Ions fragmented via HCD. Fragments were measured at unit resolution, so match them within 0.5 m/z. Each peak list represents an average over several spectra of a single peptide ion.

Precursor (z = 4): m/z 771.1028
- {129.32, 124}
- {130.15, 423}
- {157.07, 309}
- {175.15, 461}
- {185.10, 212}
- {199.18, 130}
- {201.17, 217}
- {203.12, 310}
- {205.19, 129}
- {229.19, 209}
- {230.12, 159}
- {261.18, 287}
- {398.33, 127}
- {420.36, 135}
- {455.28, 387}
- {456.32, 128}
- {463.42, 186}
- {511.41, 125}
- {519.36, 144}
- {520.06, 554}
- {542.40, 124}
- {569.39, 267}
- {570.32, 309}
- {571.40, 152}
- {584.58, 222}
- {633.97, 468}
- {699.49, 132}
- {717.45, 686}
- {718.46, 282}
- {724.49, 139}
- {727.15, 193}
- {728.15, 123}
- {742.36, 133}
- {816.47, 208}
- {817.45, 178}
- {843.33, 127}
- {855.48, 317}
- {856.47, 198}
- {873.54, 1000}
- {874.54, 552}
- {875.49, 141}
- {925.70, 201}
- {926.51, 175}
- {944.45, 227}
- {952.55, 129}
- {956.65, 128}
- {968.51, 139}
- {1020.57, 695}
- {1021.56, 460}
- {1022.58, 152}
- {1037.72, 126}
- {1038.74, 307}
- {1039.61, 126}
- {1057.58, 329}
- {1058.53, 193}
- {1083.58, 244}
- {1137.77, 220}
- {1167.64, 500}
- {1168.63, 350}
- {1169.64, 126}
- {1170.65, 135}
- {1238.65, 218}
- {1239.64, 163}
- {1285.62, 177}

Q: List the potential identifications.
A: TTMEDAHSALLDLDNDTAFFGVFDGHGGK (prob. 0.99)

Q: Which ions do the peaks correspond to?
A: 873.54 is y9, 1020.57 is y10, 717.45 is y7, 874.54 is y9 13C, 1167.64 is y11, 175.15 is a2, 1021.56 is y10 13C, 130.15 is y1-NH3, 455.28 is y5, 1168.63 is y11 13C, 1057.58 is b10, 855.48 is y9-H2O or b8-H2O, 203.12 is b2, 570.32 is y6, 261.18 is y3, 718.46 is y7 13C, 944.45 is b9, 584.58 is y11 2+, 1238.65 is y12, 185.10 is b2-H2O, 816.47 is y8, 1058.53 is b10 13C, 1285.62 is b12, 1239.64 is y12 13C, 571.40 is y6 13C, 1170.65 is b11, 956.65 is y18 2+, 456.32 is y5 13C, 398.33 is y4

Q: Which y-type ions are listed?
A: y3, y4, y5, y6, y7, y8, y9, y10, y11, y12 and y18.

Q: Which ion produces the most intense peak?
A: It is y9 at m/z 873.54: the last 9 residues (GVFDGHGGK), charge 1+.

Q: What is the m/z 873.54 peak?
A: That's y9 at m/z 873.54, in other words the last 9 residues (GVFDGHGGK), charge 1+.